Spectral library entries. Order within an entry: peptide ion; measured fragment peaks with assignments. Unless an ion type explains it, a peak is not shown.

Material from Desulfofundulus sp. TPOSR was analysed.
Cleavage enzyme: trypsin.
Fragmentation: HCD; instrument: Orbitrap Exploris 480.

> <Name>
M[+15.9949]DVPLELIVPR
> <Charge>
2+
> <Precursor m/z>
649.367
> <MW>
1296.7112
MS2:
(102.055 4) (immonium E)
(104.053 28) (immonium M)
(175.120 4) (y1)
(199.073 4) (b2-64)
(263.071 26) (b2)
(272.175 4) (y2)
(298.142 8) (b3-64)
(334.143 5) (a3)
(362.140 38) (b3)
(371.243 4) (y3)
(468.800 6) (y8^2+)
(484.322 6) (y4)
(597.414 6) (y5)
(726.458 10) (y6)
(936.592 100) (y8)
Confidence: confident

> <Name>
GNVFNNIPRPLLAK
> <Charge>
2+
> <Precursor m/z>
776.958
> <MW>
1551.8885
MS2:
(120.081 6) (immonium F)
(129.103 10) (y1-18)
(130.087 6) (y1-17)
(147.113 14) (y1)
(155.046 5) (b2-17)
(172.072 51) (b2)
(218.151 14) (y2)
(243.146 9) (a3)
(254.163 3) (int(PR))
(262.120 3) (int(FN))
(271.141 37) (b3)
(331.235 5) (y3)
(376.163 5) (int(FNN))
(390.215 3) (a4)
(418.210 4) (b4)
(515.226 3) (b5-17)
(532.254 3) (b5)
(541.373 9) (y5)
(568.353 6) (y10^2+)
(577.385 5) (int(PRPLL))
(629.270 8) (b6-17)
(633.378 3) (y11-17^2+)
(641.888 23) (y11^2+)
(648.423 6) (int(PRPLLA))
(691.423 10) (y12^2+)
(697.475 5) (y6)
(742.354 10) (b7-17)
(759.375 9) (b7)
(768.442 18) (precursor-17^2+)
(794.528 100) (y7)
(907.614 18) (y8)
(1012.533 6) (b9)
(1021.656 26) (y9)
(1118.673 8) (y10-17)
(1135.699 47) (y10)
(1265.737 8) (y11-17)
(1282.768 37) (y11)
(1307.766 4) (a12)
(1335.759 10) (b12)
(1378.808 4) (a13)
(1406.797 9) (b13)
Confidence: confident

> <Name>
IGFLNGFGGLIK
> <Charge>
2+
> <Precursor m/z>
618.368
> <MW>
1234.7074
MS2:
(120.081 100) (immonium F)
(147.114 13) (y1)
(171.114 22) (b2)
(260.200 8) (y2)
(318.182 37) (b3)
(430.301 9) (y4)
(487.325 21) (y5)
(691.417 40) (y7)
(788.435 10) (y8-17)
(805.459 77) (y8)
(918.544 49) (y9)
(1065.627 9) (y10)
(1122.653 42) (y11)
Confidence: probable

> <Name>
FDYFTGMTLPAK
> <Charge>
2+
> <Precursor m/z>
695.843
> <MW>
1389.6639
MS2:
(120.081 65) (immonium F)
(129.103 9) (y1-18)
(136.076 100) (immonium Y)
(147.113 12) (y1)
(201.124 5) (y2-17)
(218.152 6) (y2)
(235.109 22) (a2)
(263.104 50) (b2)
(297.195 5) (y3-18)
(315.204 82) (y3)
(426.168 26) (b3)
(428.290 9) (y4)
(529.337 9) (y5)
(660.380 8) (y6)
(717.398 42) (y7)
(818.446 67) (y8)
(965.519 38) (y9)
(1128.577 18) (y10)
(1243.615 13) (y11)
Confidence: confident